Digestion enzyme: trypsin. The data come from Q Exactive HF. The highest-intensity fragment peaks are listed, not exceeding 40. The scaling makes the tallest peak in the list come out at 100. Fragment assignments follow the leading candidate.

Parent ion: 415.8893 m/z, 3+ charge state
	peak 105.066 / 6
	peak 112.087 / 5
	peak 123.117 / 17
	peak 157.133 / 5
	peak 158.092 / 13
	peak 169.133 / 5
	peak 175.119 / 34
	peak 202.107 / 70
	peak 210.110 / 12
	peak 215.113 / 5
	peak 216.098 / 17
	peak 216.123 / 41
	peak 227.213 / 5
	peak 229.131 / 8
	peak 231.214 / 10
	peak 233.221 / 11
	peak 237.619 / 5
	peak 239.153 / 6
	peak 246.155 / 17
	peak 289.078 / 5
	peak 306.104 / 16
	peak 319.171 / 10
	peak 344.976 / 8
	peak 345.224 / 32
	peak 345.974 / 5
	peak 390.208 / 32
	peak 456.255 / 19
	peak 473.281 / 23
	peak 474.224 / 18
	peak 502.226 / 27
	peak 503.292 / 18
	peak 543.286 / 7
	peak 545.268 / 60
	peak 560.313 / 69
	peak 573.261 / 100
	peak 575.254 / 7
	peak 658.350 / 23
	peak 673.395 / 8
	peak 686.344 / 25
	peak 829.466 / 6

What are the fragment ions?
- 112.087: immonium R-NH3
- 158.092: y1-NH3
- 175.119: y1
- 216.098: internal SQ
- 229.131: y2-NH3
- 246.155: y2
- 289.078: b2-NH3
- 306.104: b2
- 345.224: y3
- 456.255: y4-NH3
- 473.281: y4
- 502.226: b4
- 543.286: y5-NH3
- 545.268: a5
- 560.313: y5
- 573.261: b5
- 658.350: a6
- 673.395: y6
- 686.344: b6

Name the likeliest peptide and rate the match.
C[Methylthio]RPVALSQVAR - 0.99

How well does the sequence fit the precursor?
Calc. m/z 415.8900, error -1.7 ppm.

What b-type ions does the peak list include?
b2, b4, b5 and b6.

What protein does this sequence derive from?
High-molecular-weight glutenin subunit (Glu-A1-2, Q7XZB5, Triticum turgidum), residues 76 to 86 (shared; other genes: 2).